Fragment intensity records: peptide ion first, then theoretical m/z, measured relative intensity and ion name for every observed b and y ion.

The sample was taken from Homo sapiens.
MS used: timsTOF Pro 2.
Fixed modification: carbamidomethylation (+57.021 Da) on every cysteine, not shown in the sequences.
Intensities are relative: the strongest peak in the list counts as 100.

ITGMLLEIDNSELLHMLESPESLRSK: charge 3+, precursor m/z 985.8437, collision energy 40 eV
[403.201:34] [b(4)]
[516.285:39] [b(5)]
[629.369:26] [b(6)]
[638.832:40] [y(11)²⁺]
[758.412:31] [b(7)]
[816.457:27] [y(7)]
[820.445:36] [y(14)²⁺]
[871.496:20] [b(8)]
[884.967:31] [y(15)²⁺]
[903.489:30] [y(8)]
[905.958:30] [b(16)²⁺]
[985.504:36] [y(17)²⁺]
[986.523:100] [b(9)]
[1027.021:40] [b(18)²⁺]
[1032.532:42] [y(9)]
[1043.018:41] [y(18)²⁺]
[1099.560:52] [y(19)²⁺]
[1100.566:35] [b(10)]
[1164.081:51] [y(20)²⁺]
[1220.623:27] [y(21)²⁺]
[1277.165:11] [y(22)²⁺]
[1316.640:17] [b(12)]
[1371.196:21] [y(24)²⁺]

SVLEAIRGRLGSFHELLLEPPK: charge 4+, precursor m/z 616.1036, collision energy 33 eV
[244.166:33] [y(2)]
[341.218:100] [y(3)]
[429.234:22] [b(4)]
[470.261:31] [y(4)]
[583.345:16] [y(5)]
[611.845:47] [y(10)²⁺]
[620.362:50] [b(12)²⁺]
[693.896:82] [b(13)²⁺]
[696.429:38] [y(6)]
[762.426:53] [b(14)²⁺]
[809.513:49] [y(7)]
[826.947:40] [b(15)²⁺]
[846.975:25] [y(15)²⁺]
[883.489:37] [b(16)²⁺]
[938.556:14] [y(8)]
[940.031:34] [b(17)²⁺]
[981.568:11] [y(17)²⁺]
[996.573:37] [b(18)²⁺]
[1061.094:21] [b(19)²⁺]
[1081.608:27] [y(19)²⁺]

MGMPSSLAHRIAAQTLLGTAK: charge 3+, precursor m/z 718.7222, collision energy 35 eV
[320.110:28] [b(3)]
[417.162:72] [b(4)]
[487.287:88] [y(10)²⁺]
[489.303:35] [y(5)]
[504.194:46] [b(5)]
[534.758:79] [b(10)²⁺]
[591.300:83] [b(11)²⁺]
[621.880:66] [y(12)²⁺]
[662.337:69] [b(13)²⁺]
[704.311:63] [b(7)]
[725.928:41] [y(14)²⁺]
[775.348:61] [b(8)]
[782.470:61] [y(15)²⁺]
[825.986:68] [y(16)²⁺]
[831.493:80] [y(8)]
[869.502:43] [y(17)²⁺]
[918.029:100] [y(18)²⁺]
[918.485:36] [b(18)²⁺]
[969.008:55] [b(19)²⁺]
[983.549:97] [y(19)²⁺]
[1004.527:6] [b(20)²⁺]
[1012.060:87] [y(20)²⁺]
[1242.753:49] [y(12)]